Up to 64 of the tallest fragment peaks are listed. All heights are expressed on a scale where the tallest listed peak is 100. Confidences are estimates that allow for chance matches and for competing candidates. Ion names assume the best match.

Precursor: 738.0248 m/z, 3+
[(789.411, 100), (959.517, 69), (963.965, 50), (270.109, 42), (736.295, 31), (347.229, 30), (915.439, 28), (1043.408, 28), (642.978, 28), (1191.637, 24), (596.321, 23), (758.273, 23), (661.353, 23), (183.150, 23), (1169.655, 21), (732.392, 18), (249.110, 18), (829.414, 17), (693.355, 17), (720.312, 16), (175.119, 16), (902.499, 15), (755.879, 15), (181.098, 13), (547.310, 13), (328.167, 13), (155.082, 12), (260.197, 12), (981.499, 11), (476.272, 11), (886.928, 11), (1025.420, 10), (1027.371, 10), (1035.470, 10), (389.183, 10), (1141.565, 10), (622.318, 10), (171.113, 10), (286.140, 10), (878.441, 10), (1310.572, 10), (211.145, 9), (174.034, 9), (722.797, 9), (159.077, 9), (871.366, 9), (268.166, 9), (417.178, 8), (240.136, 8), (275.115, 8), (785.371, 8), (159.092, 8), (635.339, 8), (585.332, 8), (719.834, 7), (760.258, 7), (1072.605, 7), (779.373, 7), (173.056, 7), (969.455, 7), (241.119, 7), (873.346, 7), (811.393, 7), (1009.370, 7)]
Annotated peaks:
| m/z | ion |
|---|---|
| 260.20 | y2 +LK |
| 347.23 | y3 +S |
| 476.27 | y4 +E |
| 547.31 | y5 +A |
| 661.35 | y6 +N |
| 732.39 | y7 +A |
| 789.41 | y8 +G |
| 902.50 | y9 +L |
| 959.52 | y10 +G |
| 1072.61 | y11 +L |
| 1169.66 | y12 +P |
| 585.33 | y12^2+ |
| 755.88 | y15^2+ +GFD[Cation:Na] |
| 829.41 | y16^2+ +F |
| 886.93 | y17^2+ +D |
| 915.44 | y18^2+ +G |
| 963.97 | y19^2+ +P |
| 642.98 | y19^3+ |
| 173.06 | b2 +GD |
| 286.14 | b3 +L |
| 1043.41 | b10 |
| 1310.57 | b13 +PLG |
| 155.08 | internal PG |
| 171.11 | internal LG |
| 183.15 | internal LP-CO |
| 211.15 | internal LP |
| 268.17 | internal LPG |
| 270.11 | internal PGD |
| 417.18 | internal PGDF |
Putative peptide: GDLPGDFGFDPLGLGANAESLK with a sodium ion in place of a proton (+21.982 Da); the site is not settled (0.90)
Protein match: Chlorophyll a-b binding protein, chloroplastic (LhcI-5, Q75VY6)
Protein's organism: Chlamydomonas reinhardtii
Neutral mass: 2211.053 Da

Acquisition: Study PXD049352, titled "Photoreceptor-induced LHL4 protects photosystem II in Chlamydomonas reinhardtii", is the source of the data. Sample origin: Chlamydomonas reinhardtii. Protease: trypsin. Note that the instrument was Orbitrap Exploris 480.